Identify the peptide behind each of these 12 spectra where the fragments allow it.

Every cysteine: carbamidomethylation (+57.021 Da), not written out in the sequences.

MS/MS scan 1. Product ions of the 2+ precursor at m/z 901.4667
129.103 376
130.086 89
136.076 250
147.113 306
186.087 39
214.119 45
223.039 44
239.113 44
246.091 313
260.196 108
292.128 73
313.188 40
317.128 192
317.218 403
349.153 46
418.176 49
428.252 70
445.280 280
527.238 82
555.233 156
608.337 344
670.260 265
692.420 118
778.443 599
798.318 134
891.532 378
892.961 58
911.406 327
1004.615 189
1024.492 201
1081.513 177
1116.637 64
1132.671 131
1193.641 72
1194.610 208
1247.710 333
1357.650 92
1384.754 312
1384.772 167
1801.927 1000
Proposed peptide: MNATHDQLLGLYQGLK
Reliability: almost certain, 99%
Other possibilities: none in contention
Precursor neutral mass: 1800.919 Da
Matched peaks: y1-H2O at 129.103; y1-NH3 at 130.086; immonium Y at 136.076; y1 at 147.113; internal-NA at 186.087; internal-TH at 239.113; b2 at 246.091; y2 at 260.196; internal-YQ at 292.128; b3 at 317.128; y3 at 317.218; internal-YQG at 349.153; b4 at 418.176; y4-NH3 at 428.252; y4 at 445.280; a5 at 527.238; b5 at 555.233; y5 at 608.337; b6 at 670.260; y7 at 778.443; b7 at 798.318; y8 at 891.532; p-NH3++ at 892.961; b8 at 911.406; y9 at 1004.615; b9 at 1024.492; b10 at 1081.513; y10 at 1132.671; b11 at 1194.610; y11 at 1247.710; b12 at 1357.650; y12 at 1384.754; p at 1801.927

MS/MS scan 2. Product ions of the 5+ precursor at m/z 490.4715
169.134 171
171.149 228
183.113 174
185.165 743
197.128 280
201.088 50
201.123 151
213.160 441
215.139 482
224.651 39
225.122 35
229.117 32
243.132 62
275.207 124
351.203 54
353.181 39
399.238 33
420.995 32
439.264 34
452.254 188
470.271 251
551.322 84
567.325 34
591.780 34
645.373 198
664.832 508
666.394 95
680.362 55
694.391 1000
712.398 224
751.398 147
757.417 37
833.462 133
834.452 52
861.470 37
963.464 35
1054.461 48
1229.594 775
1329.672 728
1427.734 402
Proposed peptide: ELAGVKNPVIVVSGDHSTPCIKK
Reliability: highly likely, 90%
Other possibilities: none in contention
Precursor neutral mass: 2447.321 Da
Matched peaks: internal-PV-CO at 169.134; internal-VI-CO at 185.165; internal-PV at 197.128; internal-VI at 213.160; a2 at 215.139; b2-H2O at 225.122; b2 at 243.132; y2 at 275.207; b4-H2O at 353.181; internal-VKNP at 439.264; b5-H2O at 452.254; y5 at 645.373; y12++ at 664.832; b7-H2O at 694.391; b7 at 712.398; y7 at 833.462; y11 at 1229.594; y13 at 1427.734

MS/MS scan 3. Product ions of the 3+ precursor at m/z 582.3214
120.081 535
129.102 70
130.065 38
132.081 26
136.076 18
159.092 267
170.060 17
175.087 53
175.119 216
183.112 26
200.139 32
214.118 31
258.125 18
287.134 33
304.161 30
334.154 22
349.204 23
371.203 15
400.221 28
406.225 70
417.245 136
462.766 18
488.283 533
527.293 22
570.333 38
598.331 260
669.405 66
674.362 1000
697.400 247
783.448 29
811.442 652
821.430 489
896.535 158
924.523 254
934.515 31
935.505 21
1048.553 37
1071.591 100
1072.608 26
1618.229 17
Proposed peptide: ATRPTAVNLFWALER
Reliability: almost certain, 99%
Other possibilities: none in contention
Precursor neutral mass: 1743.942 Da
Matched peaks: immonium F at 120.081; immonium W at 159.092; y1 at 175.119; internal-VN at 214.118; internal-WA at 258.125; y2-NH3 at 287.134; y2 at 304.161; internal-FW at 334.154; b7++ at 349.204; y3-NH3 at 400.221; b8++ at 406.225; y3 at 417.245; b9++ at 462.766; y4 at 488.283; b5 at 527.293; a6 at 570.333; b6 at 598.331; a7 at 669.405; y5 at 674.362; b7 at 697.400; a8 at 783.448; b8 at 811.442; y6 at 821.430; a9 at 896.535; b9 at 924.523; y7 at 934.515; y8 at 1048.553; b10 at 1071.591

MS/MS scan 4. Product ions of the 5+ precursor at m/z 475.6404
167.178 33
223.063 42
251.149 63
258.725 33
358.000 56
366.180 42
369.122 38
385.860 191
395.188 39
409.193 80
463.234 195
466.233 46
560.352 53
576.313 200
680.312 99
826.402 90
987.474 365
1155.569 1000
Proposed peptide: RADEAHHIGPAPPAQSYLNMAK
Reliability: highly likely, 90%
Other possibilities: none in contention
Precursor neutral mass: 2373.166 Da
Matched peaks: internal-HI at 251.149; b11+++ at 385.860; b7++ at 409.193; y4 at 463.234; y5 at 576.313; b6 at 680.312; y7 at 826.402; b9 at 987.474; b11 at 1155.569

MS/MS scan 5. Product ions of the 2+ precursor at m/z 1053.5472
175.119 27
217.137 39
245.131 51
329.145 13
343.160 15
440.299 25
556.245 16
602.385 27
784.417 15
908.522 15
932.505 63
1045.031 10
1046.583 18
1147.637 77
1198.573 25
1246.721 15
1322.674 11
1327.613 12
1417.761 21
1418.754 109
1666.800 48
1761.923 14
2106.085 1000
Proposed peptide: ILGRPLEEGPMEYWIFR
Reliability: highly likely, 90%
Other possibilities: none in contention
Precursor neutral mass: 2105.080 Da
Matched peaks: y1 at 175.119; b4 at 440.299; y5 at 784.417; b8 at 908.522; p-NH3++ at 1045.031; y9 at 1198.573; b12 at 1322.674; y10 at 1327.613; y13 at 1666.800; p at 2106.085

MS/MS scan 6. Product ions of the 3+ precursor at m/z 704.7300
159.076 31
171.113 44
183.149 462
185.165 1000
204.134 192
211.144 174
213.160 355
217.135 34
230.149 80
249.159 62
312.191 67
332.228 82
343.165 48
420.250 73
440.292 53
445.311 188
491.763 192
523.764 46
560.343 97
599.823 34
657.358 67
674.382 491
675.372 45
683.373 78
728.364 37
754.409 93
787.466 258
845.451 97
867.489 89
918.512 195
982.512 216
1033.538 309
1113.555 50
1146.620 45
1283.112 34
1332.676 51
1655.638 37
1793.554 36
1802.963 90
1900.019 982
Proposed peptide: VLPITKQDALDMINDLKGK
Reliability: almost certain, 99%
Other possibilities: none in contention
Precursor neutral mass: 2111.168 Da
Matched peaks: internal-LP-CO at 183.149; a2 at 185.165; y2 at 204.134; internal-LP at 211.144; b2 at 213.160; internal-TK at 230.149; internal-PIT at 312.191; y3 at 332.228; y4 at 445.311; y5 at 560.343; y6-NH3 at 657.358; y6 at 674.382; internal-PITKQD at 683.373; y7 at 787.466; y15++ at 845.451; y8 at 918.512; y9 at 1033.538; y10 at 1146.620; y12 at 1332.676; y16 at 1802.963; y17 at 1900.019

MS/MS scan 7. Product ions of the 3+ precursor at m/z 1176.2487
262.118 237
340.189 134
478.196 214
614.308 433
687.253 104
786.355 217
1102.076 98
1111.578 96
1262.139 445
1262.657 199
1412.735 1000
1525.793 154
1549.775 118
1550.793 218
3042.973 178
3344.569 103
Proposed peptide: TDFNPEISTPQISDTAFIHPFAVVIGDCHIGK
Reliability: about even, 60%
Other possibilities: something unlisted - about even, 40%
Precursor neutral mass: 3525.724 Da
Matched peaks: internal-FN at 262.118; internal-PEI at 340.189; b4 at 478.196; y5 at 614.308; y7 at 786.355; y13 at 1412.735

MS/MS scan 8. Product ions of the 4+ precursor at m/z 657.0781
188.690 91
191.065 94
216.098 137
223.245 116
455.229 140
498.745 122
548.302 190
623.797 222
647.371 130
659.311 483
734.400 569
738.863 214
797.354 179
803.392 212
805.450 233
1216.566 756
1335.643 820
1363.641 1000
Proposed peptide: TREGSQHLSYGFIETNASVDKASK
Reliability: highly likely, 90%
Other possibilities: none in contention
Precursor neutral mass: 2624.283 Da
Matched peaks: internal-SQ at 216.098; b8++ at 455.229; b9++ at 498.745; y5 at 548.302; y6 at 647.371; b6 at 659.311; y7 at 734.400; b13++ at 738.863; b14++ at 803.392; b11 at 1216.566; a12 at 1335.643; b12 at 1363.641

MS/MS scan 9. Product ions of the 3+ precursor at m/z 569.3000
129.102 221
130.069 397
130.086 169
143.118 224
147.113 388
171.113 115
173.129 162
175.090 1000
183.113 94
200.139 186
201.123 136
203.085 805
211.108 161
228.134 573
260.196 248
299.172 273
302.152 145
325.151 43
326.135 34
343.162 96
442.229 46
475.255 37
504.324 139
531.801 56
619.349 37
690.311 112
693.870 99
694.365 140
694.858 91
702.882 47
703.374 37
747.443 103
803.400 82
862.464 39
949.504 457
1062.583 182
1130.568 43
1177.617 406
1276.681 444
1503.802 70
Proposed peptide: MAVQVDISDKDMLLK
Reliability: almost certain, 99%
Other possibilities: none in contention
Precursor neutral mass: 1704.878 Da
Matched peaks: y1-H2O at 129.102; y1-NH3 at 130.086; internal-AV-CO at 143.118; y1 at 147.113; internal-AV at 171.113; internal-IS-CO at 173.129; a2 at 175.090; internal-IS-H2O at 183.113; internal-VQ-CO at 200.139; internal-IS at 201.123; b2 at 203.085; internal-VQ at 228.134; y2 at 260.196; internal-AVQ at 299.172; b3 at 302.152; internal-QVD at 343.162; internal-VQVD at 442.229; y8++ at 475.255; y4 at 504.324; y9++ at 531.801; y5 at 619.349; y12-H2O++ at 693.870; y12-NH3++ at 694.365; y12++ at 702.882; y6 at 747.443; y7 at 862.464; y8 at 949.504; y9 at 1062.583; y10 at 1177.617; y11 at 1276.681; y13 at 1503.802

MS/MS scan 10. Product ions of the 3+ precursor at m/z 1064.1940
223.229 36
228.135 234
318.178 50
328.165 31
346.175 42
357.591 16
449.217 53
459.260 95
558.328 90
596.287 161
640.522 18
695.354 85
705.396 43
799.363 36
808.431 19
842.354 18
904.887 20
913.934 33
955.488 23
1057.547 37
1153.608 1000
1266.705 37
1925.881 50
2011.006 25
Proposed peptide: LNVDDNQGVAMRYDVYAIPTFIVFMNGK
Reliability: highly likely, 90%
Other possibilities: none in contention
Precursor neutral mass: 3189.560 Da
Matched peaks: b2 at 228.135; y3 at 318.178; internal-PTF-H2O at 328.165; internal-PTF at 346.175; y4 at 449.217; internal-IPTF at 459.260; internal-PTFIV at 558.328; y5 at 596.287; y6 at 695.354; internal-PTFIVF at 705.396; b7 at 799.363; y7 at 808.431; y10 at 1153.608; y11 at 1266.705

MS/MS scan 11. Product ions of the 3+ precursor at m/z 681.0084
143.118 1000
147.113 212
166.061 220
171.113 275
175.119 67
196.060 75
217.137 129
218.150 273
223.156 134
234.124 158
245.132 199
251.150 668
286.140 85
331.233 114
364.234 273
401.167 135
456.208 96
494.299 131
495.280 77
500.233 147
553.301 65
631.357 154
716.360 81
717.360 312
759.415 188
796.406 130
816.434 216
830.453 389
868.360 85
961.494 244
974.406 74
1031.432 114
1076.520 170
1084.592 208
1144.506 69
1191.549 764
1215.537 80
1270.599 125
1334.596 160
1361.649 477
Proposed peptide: IHLMLVGGNYM(ox)GNHELAR
Reliability: highly likely, 90%
Other possibilities: none in contention
Precursor neutral mass: 2040.003 Da
Matched peaks: y1 at 175.119; a2 at 223.156; b2 at 251.150; b3 at 364.234; b4 at 495.280; y7 at 796.406; y12-CH4SO at 1270.599; y12 at 1334.596

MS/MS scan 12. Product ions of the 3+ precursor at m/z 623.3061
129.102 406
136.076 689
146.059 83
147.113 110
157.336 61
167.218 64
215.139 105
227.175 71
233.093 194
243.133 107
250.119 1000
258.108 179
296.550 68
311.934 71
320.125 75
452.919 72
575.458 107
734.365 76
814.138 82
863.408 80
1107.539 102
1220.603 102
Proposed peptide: NYQEILLMENDRMAK
Reliability: highly likely, 90%
Other possibilities: none in contention
Precursor neutral mass: 1866.896 Da
Matched peaks: y1-H2O at 129.102; immonium Y at 136.076; y1 at 147.113; internal-EI-CO at 215.139; internal-IL at 227.175; internal-EI at 243.133; a2 at 250.119; internal-QE at 258.108; y6 at 734.365; y7 at 863.408; y9 at 1107.539

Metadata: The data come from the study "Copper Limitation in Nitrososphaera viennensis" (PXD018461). This sample is of Nitrososphaera viennensis EN76 origin. Digested with trypsin. Run on Q Exactive Plus. Note that fragments of known charge are reported as if singly charged.